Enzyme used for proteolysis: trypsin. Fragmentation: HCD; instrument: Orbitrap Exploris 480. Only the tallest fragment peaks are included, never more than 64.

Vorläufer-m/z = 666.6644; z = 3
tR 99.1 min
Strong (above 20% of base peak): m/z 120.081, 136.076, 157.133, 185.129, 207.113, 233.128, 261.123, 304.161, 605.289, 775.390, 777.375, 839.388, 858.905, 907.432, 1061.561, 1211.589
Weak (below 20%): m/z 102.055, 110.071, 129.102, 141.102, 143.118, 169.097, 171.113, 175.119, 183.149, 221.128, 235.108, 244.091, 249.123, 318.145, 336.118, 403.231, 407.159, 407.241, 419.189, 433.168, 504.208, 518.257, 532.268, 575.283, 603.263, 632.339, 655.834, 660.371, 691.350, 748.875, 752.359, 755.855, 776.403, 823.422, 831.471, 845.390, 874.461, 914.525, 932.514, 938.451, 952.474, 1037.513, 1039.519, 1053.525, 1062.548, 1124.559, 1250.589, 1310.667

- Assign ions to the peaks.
  imm(E) 102.055
imm(Y) 136.076
a2 157.133
y1 175.119
b2 185.129
int(PY-CO) 233.128
int(GDA) 244.091
int(PY) 261.123
y2 304.161
int(PYG) 318.145
int(YGD) 336.118
int(YGDA) 407.159
y3 419.189
int(PYGD) 433.168
int(PYGDA) 504.208
y4 532.268
y11^2+ 655.834
y5 660.371
y12^2+ 691.350
y6 775.390
y14^2+ 777.375
y15^2+ 858.905
y7 874.461
y16^2+ 907.432
y9 1124.559
y10 1211.589
y11 1310.667

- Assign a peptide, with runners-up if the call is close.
  1. AIPYGDAVSSYVDKLDER (confidence 99%)
Probably co-isolated: GLVHPVIDTEVSFSDIDR (3+), giving b2 171.113, y3 403.231, b4 407.241, y4 518.257, y5 605.289, y6 752.359, b8 831.471, y7 839.388, b9 932.514, y8 938.451, b10 1061.561